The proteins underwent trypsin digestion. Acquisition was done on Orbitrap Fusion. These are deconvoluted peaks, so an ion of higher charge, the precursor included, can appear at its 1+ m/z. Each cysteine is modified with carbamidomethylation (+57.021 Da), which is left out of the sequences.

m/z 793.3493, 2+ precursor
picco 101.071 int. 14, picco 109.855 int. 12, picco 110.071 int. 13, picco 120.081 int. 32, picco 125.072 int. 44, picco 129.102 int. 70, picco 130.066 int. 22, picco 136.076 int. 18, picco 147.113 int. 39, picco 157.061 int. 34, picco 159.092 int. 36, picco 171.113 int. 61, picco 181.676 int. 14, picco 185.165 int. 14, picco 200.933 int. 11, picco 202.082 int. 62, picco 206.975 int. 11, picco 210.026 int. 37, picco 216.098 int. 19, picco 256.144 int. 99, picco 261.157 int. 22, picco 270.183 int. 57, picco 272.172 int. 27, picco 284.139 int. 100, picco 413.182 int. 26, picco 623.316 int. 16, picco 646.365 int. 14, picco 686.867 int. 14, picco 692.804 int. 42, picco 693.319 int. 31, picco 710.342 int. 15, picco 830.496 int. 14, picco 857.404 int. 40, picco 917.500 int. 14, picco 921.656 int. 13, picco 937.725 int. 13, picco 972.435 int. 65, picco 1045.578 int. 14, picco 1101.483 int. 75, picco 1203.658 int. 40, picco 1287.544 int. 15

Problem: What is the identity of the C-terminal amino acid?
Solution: K = lysine.

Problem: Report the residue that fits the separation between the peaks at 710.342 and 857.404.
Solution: Spacing 147.062 -> phenylalanine (F), residue mass 147.068.

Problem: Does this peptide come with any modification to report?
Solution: No, nothing to report.

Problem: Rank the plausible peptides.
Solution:
1. SNPWEDFSSQFNK 99%

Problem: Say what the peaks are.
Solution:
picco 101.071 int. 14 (imm. Q), picco 109.855 int. 12 (?), picco 110.071 int. 13 (?), picco 120.081 int. 32 (imm. F), picco 125.072 int. 44 (?), picco 129.102 int. 70 (y1-H2O+), picco 130.066 int. 22 (?), picco 136.076 int. 18 (?), picco 147.113 int. 39 (y1+), picco 157.061 int. 34 (?), picco 159.092 int. 36 (imm. W), picco 171.113 int. 61 (?), picco 181.676 int. 14 (?), picco 185.165 int. 14 (?), picco 200.933 int. 11 (?), picco 202.082 int. 62 (b2+), picco 206.975 int. 11 (?), picco 210.026 int. 37 (?), picco 216.098 int. 19 (?), picco 256.144 int. 99 (?), picco 261.157 int. 22 (y2+), picco 270.183 int. 57 (?), picco 272.172 int. 27 (?), picco 284.139 int. 100 (?), picco 413.182 int. 26 (int. PWE), picco 623.316 int. 16 (y5+), picco 646.365 int. 14 (?), picco 686.867 int. 14 (?), picco 692.804 int. 42 (y11++), picco 693.319 int. 31 (y6-NH3+), picco 710.342 int. 15 (y6+), picco 830.496 int. 14 (?), picco 857.404 int. 40 (y7+), picco 917.500 int. 14 (?), picco 921.656 int. 13 (?), picco 937.725 int. 13 (?), picco 972.435 int. 65 (y8+), picco 1045.578 int. 14 (?), picco 1101.483 int. 75 (y9+), picco 1203.658 int. 40 (?), picco 1287.544 int. 15 (y10+)

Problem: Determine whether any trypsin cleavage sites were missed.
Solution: None.